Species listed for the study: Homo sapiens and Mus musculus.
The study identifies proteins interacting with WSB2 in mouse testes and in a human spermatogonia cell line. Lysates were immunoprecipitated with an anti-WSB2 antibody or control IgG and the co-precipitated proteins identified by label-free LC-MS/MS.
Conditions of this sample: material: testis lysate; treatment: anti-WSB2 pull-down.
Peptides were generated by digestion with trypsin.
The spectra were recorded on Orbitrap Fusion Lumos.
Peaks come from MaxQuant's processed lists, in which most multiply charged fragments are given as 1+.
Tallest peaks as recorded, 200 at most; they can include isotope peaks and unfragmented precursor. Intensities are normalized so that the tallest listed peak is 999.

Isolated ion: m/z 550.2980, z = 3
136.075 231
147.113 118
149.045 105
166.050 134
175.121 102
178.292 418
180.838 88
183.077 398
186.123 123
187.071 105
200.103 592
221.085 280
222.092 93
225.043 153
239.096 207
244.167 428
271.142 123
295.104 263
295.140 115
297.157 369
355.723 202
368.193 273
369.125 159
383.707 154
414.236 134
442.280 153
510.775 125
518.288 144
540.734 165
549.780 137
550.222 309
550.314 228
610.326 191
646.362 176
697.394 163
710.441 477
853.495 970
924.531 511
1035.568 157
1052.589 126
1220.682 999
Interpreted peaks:
y1+ 147.113
b2-NH3+ 183.077
b2+ 200.103
y2+ 244.167
b3+ 271.142
int(PAQ) 297.157
int(APAQ) 368.193
y10-NH3++ 518.288
y13++ 646.362
y8+ 853.495
y9+ 924.531
y10-NH3+ 1035.568
y10+ 1052.589
y12+ 1220.682
Rank 1: AQASAPAQAPK[+57.0215]GAQAPK [0.65]; something unlisted [0.35]
Measured neutral mass: 1647.872 Da